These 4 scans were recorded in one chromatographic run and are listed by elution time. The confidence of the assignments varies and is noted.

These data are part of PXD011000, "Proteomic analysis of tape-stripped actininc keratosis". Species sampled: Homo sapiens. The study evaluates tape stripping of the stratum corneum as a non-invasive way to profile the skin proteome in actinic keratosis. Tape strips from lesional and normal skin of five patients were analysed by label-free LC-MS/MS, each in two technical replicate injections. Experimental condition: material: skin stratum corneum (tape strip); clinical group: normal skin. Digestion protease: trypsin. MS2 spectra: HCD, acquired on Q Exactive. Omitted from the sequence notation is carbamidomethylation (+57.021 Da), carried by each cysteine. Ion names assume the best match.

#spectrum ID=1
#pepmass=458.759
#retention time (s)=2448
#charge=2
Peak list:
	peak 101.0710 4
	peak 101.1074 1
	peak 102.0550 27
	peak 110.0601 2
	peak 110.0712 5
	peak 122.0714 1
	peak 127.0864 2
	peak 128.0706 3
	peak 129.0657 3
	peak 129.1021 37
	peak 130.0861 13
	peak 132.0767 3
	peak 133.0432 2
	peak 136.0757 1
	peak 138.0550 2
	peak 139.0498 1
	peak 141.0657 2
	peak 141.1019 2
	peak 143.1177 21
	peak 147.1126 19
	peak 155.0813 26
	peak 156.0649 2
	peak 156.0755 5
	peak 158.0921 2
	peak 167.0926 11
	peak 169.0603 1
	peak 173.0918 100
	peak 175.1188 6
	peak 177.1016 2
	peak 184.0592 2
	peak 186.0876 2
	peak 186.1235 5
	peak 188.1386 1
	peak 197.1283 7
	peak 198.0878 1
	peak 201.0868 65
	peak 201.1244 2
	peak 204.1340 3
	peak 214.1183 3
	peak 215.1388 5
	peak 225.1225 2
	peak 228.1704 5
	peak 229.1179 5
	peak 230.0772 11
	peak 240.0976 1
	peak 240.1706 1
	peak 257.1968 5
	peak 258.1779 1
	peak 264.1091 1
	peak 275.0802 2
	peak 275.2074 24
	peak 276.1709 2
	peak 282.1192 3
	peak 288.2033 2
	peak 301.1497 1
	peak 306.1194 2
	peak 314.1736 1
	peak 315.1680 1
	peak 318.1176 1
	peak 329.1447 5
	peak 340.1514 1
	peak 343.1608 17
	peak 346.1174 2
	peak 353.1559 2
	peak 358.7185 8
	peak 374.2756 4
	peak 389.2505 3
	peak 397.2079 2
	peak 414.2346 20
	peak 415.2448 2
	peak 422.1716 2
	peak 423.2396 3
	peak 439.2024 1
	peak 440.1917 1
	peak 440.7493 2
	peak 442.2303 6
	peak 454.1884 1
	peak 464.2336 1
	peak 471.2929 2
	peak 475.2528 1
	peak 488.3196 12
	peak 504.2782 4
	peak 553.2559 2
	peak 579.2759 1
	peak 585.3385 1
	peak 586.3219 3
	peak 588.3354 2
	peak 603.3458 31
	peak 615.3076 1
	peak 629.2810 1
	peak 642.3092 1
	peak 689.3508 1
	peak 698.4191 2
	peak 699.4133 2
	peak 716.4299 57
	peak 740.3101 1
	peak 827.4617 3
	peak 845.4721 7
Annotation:
147.1126,y1
275.2074,y2
374.2756,y3
488.3196,y4
603.3458,y5
716.4299,y6
358.7185,y6++
845.4721,y7
423.2396,y7++
201.0868,b2
314.1736,b3
642.3092,b6
129.1021,y1-H2O
130.0861,y1-NH3
257.1968,y2-H2O
258.1779,y2-NH3
471.2929,y4-NH3
585.3385,y5-H2O
586.3219,y5-NH3
698.4191,y6-H2O
827.4617,y7-H2O
414.2346,y7-H2O++
173.0918,a2
186.1235,internal NV-CO
201.1244,internal ID-CO
214.1183,internal NV
228.1704,internal VK
229.1179,internal ID
230.0772,internal DN
329.1447,internal DNV
343.1608,internal IDN
442.2303,internal IDNV
101.1074,imm K
102.0550,imm E
Ranked matches:
* AEIDNVKK (confident, 99%)
Molecular formula: C39H69N11O14 | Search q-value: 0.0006 | Protein's organism: Homo sapiens | Residues whose order the peaks leave open: none

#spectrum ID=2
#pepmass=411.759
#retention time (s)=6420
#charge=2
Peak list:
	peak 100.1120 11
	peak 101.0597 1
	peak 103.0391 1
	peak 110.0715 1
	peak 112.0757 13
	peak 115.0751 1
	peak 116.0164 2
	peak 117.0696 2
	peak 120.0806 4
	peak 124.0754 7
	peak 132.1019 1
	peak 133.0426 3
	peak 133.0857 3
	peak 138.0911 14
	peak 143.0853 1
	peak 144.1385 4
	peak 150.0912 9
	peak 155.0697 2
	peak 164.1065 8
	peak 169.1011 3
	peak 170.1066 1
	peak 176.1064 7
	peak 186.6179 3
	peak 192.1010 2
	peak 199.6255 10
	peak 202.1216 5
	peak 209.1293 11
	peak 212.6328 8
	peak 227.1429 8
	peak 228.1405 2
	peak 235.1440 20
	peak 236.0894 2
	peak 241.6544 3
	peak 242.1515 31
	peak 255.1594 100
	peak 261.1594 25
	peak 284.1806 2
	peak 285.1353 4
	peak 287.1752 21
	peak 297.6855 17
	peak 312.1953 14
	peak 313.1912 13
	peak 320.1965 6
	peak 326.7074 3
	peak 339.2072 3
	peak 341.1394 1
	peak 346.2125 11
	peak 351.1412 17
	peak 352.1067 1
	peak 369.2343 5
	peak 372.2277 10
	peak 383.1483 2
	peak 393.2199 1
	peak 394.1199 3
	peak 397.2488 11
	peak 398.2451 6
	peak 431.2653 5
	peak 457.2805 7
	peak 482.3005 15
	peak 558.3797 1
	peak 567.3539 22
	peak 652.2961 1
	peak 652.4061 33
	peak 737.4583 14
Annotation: no ion series assigned
Ranked matches: not identified

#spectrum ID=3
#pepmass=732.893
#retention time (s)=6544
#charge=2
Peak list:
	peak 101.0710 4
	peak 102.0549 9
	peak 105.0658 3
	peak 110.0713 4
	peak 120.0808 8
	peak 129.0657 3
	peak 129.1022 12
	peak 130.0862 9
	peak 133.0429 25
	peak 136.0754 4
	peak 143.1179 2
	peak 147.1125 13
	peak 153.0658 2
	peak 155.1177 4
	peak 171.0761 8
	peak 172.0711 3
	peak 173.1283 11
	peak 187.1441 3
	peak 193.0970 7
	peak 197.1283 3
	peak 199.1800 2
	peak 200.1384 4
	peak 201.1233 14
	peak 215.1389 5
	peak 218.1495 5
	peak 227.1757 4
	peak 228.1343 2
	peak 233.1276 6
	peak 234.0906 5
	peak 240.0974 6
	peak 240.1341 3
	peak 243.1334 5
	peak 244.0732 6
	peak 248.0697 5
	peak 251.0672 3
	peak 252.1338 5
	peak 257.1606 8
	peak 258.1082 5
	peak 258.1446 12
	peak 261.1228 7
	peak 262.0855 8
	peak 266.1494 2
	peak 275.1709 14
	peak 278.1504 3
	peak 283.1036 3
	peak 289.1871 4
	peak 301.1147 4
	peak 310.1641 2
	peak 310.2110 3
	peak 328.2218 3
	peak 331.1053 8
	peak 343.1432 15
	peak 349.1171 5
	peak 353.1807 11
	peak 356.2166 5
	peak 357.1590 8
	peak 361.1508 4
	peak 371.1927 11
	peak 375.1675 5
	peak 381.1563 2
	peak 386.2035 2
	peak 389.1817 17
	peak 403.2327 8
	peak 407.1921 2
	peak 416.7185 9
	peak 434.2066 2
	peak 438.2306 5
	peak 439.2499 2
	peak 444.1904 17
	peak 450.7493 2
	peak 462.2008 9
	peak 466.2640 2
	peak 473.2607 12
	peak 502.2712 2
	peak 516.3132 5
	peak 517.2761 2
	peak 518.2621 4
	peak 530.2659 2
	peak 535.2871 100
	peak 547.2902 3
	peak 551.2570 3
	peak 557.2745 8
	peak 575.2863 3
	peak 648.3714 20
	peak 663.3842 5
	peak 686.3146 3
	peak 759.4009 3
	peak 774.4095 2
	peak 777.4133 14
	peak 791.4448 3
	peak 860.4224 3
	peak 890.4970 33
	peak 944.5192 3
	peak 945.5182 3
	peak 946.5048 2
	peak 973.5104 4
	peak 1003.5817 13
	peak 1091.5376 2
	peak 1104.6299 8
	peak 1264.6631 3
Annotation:
147.1125,y1
275.1709,y2
438.2306,y3
535.2871,y4
648.3714,y5
777.4133,y6
890.4970,y7
1003.5817,y8
1104.6299,y9
1264.6631,y10
201.1233,b2
361.1508,b3
462.2008,b4
575.2863,b5
129.1022,y1-H2O
130.0862,y1-NH3
257.1606,y2-H2O
258.1446,y2-NH3
517.2761,y4-H2O
518.2621,y4-NH3
759.4009,y6-H2O
343.1432,b3-H2O
444.1904,b4-H2O
557.2745,b5-H2O
173.1283,a2
434.2066,a4
547.2902,a5
187.1441,internal TI-CO
197.1283,internal TI-H2O
199.1800,internal IL-CO
215.1389,internal TI
227.1757,internal IL
233.1276,internal PY-CO
234.0906,internal CT-CO
243.1334,internal LE
244.0732,internal CT-H2O
248.0697,internal SC
261.1228,internal PY
262.0855,internal CT
310.2110,internal TIL-H2O
328.2218,internal TIL
331.1053,internal SCT-H2O
349.1171,internal SCT
356.2166,internal ILE
357.1590,internal CTI-H2O
375.1675,internal CTI
389.1817,internal PYQ
101.0710,imm Q
102.0549,imm E
133.0429,imm C(cam)
136.0754,imm Y
Ranked matches:
* LSCTILEIPYQK (confident, 99%)
Molecular formula: C66H109N15O20S | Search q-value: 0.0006 | Protein's organism: Homo sapiens | Residues whose order the peaks leave open: L1-S2

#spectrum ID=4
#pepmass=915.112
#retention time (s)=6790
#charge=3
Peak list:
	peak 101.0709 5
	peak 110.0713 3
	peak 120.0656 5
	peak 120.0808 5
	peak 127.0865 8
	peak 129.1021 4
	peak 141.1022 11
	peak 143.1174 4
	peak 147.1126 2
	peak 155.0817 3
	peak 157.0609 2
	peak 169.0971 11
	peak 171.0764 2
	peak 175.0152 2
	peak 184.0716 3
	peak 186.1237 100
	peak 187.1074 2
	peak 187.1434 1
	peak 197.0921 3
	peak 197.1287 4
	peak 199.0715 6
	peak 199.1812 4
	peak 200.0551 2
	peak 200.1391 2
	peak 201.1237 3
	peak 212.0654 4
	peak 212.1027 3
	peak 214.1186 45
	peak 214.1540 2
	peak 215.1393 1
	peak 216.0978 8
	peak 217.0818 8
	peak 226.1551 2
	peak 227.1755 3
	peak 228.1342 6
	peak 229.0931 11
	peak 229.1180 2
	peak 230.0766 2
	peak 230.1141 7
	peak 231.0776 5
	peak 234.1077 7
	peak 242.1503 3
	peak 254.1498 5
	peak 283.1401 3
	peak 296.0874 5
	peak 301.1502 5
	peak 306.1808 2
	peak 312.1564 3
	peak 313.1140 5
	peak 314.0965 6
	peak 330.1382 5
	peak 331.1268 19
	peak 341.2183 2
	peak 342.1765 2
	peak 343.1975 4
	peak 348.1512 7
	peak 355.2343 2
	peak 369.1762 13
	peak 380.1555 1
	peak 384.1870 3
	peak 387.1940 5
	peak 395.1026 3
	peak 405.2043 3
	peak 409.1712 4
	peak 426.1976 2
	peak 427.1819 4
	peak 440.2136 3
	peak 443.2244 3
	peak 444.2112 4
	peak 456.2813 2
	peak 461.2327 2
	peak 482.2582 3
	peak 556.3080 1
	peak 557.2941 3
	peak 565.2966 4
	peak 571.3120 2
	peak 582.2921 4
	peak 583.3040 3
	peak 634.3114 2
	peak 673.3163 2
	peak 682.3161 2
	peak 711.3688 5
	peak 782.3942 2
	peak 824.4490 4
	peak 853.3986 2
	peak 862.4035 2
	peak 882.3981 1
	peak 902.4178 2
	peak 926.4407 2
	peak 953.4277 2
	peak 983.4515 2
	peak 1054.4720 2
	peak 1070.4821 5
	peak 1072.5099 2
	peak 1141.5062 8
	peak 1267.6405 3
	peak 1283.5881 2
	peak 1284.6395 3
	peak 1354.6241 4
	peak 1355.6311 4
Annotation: no ion series assigned
Ranked matches: none found